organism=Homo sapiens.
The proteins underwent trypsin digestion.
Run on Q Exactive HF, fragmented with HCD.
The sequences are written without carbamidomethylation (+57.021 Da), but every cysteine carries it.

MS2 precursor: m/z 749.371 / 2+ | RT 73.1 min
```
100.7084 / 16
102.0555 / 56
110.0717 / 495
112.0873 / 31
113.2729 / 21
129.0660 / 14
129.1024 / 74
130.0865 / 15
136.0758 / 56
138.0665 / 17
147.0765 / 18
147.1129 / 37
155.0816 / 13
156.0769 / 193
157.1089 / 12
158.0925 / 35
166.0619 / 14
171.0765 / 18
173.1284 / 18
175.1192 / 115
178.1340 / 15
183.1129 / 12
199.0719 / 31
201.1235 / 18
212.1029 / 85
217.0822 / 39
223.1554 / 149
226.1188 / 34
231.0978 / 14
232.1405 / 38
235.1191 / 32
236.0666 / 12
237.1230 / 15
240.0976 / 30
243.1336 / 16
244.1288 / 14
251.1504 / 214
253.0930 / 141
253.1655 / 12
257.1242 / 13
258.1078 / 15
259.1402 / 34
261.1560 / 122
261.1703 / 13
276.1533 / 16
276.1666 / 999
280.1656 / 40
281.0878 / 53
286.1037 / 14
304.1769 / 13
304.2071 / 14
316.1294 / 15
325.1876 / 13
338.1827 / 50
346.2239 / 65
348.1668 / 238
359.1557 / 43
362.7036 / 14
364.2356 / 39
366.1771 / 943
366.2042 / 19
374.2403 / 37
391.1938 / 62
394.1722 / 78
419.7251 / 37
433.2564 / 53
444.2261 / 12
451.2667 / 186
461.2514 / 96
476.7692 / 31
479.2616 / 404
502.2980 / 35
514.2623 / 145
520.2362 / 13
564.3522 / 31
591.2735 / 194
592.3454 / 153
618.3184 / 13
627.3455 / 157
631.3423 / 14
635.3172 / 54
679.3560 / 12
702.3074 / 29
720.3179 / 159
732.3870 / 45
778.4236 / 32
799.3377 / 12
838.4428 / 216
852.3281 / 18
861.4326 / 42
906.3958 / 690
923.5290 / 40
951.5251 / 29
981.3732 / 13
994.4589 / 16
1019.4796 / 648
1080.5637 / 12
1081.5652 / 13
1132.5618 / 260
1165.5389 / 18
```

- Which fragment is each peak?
  y2 276.1666
b3 366.1771
y7 906.3958
y8 1019.4796
immonium H 110.0717
b4 479.2616
y9 1132.5618
b3-18 348.1668
internal-HL 251.1504
y5 591.2735
a4 451.2667
y6 720.3179
b5 592.3454
internal-HL-28 223.1554
internal-DH 253.0930
y1 175.1192
b4-18 461.2514
y3 391.1938
immonium E 102.0555
y10^2 635.3172
a3 338.1827
internal-HLI 364.2356
internal-DT 217.0822
y1-17 158.0925
y2-17 259.1402
b6 778.4236
internal-DT-18 199.0719
immonium R-17 112.0873
a5 564.3522
y6-18 702.3074
a2 201.1235
internal-WE 316.1294
y4 520.2362
y1-18 157.1089

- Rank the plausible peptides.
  {"LDHLIWEAEDTR": 0.99}

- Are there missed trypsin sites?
  Zero.